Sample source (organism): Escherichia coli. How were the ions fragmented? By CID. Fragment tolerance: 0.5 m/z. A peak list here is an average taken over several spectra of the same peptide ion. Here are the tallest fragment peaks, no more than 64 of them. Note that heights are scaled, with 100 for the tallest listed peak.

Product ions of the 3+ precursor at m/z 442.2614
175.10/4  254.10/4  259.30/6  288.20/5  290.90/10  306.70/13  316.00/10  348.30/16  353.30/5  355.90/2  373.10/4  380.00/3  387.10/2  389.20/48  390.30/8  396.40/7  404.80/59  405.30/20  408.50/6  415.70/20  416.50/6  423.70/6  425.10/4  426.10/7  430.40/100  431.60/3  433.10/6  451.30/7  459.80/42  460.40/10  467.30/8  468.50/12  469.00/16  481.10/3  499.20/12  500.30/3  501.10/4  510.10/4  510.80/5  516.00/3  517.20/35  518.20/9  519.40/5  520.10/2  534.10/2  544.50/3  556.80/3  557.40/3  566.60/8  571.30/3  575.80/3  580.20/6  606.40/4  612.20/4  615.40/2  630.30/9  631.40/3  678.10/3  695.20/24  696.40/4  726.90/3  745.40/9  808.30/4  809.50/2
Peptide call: RPVNLDLQTIR
Conf.: 0.99
Modifications: none; Calculated monoisotopic mass: 1323.7623 Da; Intensity explained: 53%; Bond coverage: 9 of 10
Peak assignments: b7++ (404.80), y3+ (389.20), b8-H2O++ (459.80), y4+ (517.20), b6+ (695.20), b6++ (348.30), b8++ (469.00), y5-H2O++ (306.70), y4-H2O+ (499.20), b5++ (290.90), y5++ (316.00), y4+ M+1 (518.20), y5+ (630.30), y6+ (745.40), b4+ (467.30), y3+ M+1 (390.30), b5+ (580.20), b3+ (353.30), y2+ (288.20), b2+ (254.10), y1+ (175.10), y5+ M+1 (631.40)